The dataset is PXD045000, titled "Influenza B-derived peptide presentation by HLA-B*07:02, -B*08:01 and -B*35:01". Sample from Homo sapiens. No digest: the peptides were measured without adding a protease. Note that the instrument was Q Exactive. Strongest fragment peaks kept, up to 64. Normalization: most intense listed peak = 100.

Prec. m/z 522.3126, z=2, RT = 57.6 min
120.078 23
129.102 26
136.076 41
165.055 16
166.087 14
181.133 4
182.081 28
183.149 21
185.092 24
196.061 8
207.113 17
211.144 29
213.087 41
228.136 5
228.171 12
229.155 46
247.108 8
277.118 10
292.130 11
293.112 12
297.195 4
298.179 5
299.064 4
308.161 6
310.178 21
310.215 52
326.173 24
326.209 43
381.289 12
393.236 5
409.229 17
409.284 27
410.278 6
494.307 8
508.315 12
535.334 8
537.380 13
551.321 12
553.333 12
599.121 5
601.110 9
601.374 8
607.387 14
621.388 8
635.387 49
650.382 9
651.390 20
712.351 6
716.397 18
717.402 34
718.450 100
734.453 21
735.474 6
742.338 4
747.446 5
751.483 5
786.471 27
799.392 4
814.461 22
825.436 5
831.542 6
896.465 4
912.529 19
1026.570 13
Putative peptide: DPIPIVVKY
Confidence: 99%
Other candidates: -
Elemental formula: C51H82N10O13; Calculated monoisotopic mass: 1042.6063 Da; Precursor error: +4.2 ppm; Explained intensity: 45%; Bond coverage: 7 of 8; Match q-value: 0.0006; Source protein: G patch domain-containing protein 8 (GPATCH8, Q9UKJ3); Position in protein: 68-76; Neutral mass: 1042.611 Da; Order taken from the database: D1-P2
Peak assignments: y1 at 182.081; y2 at 310.178; y4 at 508.315; y5 at 621.388; y6 at 718.450; y7 at 831.542; b2 at 213.087; b3 at 326.173; b6 at 635.387; b7 at 734.453; b3-H2O at 308.161; a2 at 185.092; a3 at 298.179; a6 at 607.387; internal PIV at 310.215; internal PIVV at 409.284; internal PIVVK at 537.380; imm Y at 136.076